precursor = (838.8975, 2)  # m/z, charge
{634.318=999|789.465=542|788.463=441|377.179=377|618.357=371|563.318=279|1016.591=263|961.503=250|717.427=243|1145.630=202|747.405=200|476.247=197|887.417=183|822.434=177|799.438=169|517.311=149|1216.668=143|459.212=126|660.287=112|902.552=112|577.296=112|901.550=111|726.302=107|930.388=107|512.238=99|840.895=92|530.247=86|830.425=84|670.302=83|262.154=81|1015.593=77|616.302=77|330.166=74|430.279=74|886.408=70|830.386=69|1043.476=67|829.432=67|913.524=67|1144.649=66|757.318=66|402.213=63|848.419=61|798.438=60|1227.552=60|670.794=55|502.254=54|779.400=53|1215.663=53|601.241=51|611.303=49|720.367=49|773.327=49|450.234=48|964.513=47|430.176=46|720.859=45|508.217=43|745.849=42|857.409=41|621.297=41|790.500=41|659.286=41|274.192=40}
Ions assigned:
mz,ion
262.15,y2
377.18,y3
476.25,y4
577.30,y5
634.32,y6
747.41,y7
1227.55,y11
450.23,b5
563.32,b6
779.40,b8
930.39,b9
1043.48,b10
459.21,y4-17
616.30,y6-18
745.85,y14-18^2
830.39,parent-17^2
330.17,internal-LTD
611.30,internal-PPSLTD
Top candidate: APPPSLTDC[+47.9847]IGTVDSR
Confidence: 0.90
PTMs: trioxidation on C9
Precursor mass error: +4.8 ppm
Share of listed intensity explained: 36%
Cleavages seen: 9 of 15
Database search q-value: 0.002
Neutral mass: 1675.780 Da
Order not fixed by the main ion series: A1-S5, T7-D8, S15-R16

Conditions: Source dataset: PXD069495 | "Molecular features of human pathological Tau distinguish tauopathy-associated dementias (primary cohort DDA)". The sample originates from Homo sapiens. The sample: material: cerebral cortex; clinical group: Alzheimer disease; extract: sarkosyl-insoluble fraction. The proteins underwent trypsin digestion. Instrument for these spectra: timsTOF Pro.